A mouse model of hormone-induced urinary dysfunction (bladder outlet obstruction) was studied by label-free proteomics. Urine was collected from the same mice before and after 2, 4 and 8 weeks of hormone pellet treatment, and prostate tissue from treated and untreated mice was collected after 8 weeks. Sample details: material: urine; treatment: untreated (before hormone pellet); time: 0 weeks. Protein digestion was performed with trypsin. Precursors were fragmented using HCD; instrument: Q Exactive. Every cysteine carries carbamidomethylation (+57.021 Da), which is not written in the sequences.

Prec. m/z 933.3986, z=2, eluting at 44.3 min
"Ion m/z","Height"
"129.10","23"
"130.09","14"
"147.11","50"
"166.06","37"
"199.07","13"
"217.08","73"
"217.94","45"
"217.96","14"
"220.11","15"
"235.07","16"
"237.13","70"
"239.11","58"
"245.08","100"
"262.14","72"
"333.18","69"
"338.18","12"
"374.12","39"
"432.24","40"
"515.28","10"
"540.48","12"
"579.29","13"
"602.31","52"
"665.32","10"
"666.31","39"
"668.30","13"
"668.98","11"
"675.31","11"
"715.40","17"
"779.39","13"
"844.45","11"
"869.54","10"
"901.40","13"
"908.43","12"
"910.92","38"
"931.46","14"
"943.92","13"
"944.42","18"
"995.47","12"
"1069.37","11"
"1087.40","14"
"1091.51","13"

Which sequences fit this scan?
HTVDEECSELSM(+15.99)VADK
Certainty: confident

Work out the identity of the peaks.
129.10: y1-H2O | 130.09: y1-NH3 | 147.11: y1 | 239.11: b2 | 262.14: y2 | 333.18: y3 | 338.18: b3 | 374.12: internal DEE | 432.24: y4 | 515.28: y5-CH4SO | 579.29: y5 | 602.31: y6-CH4SO | 666.31: y6 | 715.40: y7-CH4SO | 779.39: y7 | 844.45: y8-CH4SO | 901.40: precursor-CH4SO²⁺ | 908.43: y8 | 995.47: y9 | 1087.40: b9 | 1091.51: y10-CH4SO

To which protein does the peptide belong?
Major urinary protein 7 (Mup7, L7MUC7), residues 75 to 90; it is shared, with other genes numbering 1.